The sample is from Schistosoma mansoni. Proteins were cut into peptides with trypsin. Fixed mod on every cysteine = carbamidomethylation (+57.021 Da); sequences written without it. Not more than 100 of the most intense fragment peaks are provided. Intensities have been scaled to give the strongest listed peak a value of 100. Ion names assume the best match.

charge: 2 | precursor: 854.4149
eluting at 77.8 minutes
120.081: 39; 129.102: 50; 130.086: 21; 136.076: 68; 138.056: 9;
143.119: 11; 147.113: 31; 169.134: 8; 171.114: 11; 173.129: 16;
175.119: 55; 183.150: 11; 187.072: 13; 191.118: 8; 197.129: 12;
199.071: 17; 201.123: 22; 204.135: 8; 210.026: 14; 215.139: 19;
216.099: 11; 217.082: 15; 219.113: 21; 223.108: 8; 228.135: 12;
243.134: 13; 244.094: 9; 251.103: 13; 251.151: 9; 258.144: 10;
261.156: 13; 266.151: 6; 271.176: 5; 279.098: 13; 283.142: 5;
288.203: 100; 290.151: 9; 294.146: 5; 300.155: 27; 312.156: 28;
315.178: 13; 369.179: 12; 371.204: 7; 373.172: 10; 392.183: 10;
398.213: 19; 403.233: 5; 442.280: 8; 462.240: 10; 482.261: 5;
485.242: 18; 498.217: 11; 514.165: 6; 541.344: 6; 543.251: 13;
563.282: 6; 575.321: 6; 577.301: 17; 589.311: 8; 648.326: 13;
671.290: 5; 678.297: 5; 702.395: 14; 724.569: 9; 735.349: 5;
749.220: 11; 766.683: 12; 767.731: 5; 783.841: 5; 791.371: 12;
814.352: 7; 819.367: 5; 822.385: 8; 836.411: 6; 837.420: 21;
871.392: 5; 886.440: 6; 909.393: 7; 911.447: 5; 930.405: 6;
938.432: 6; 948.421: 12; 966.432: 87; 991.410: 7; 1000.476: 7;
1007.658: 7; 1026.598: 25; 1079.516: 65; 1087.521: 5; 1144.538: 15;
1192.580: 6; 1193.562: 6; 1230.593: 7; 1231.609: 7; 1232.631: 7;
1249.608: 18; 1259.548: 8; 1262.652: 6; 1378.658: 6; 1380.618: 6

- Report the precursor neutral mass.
  The value is 1706.815 Da, the product of (m/z − 1.00728) and 2.

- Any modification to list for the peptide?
  No, nothing to report.

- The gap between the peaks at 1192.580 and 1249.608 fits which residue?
  Between the peaks lies a gap of 57.028, matching glycine (G), for which the residue mass is 57.021.

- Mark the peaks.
  y1-H2O (129.102); y1-NH3 (130.086); Y immonium (136.076); y1 (147.113); b2-H2O (199.071); b2 (217.082); int IGS (258.144); y2 (261.156); int IEG (300.155); b3-H2O (312.156); y3 (398.213); y4 (485.242); b5-H2O (498.217); y6 (735.349); y7 (822.385); b9 (886.440); y8 (909.393); y9-H2O (948.421); y9 (966.432); y10 (1079.516); y11 (1192.580); y12-H2O (1231.609); y12 (1249.608); y13 (1378.658)

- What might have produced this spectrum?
  ESIEGIIGSSSYSHNK (secure)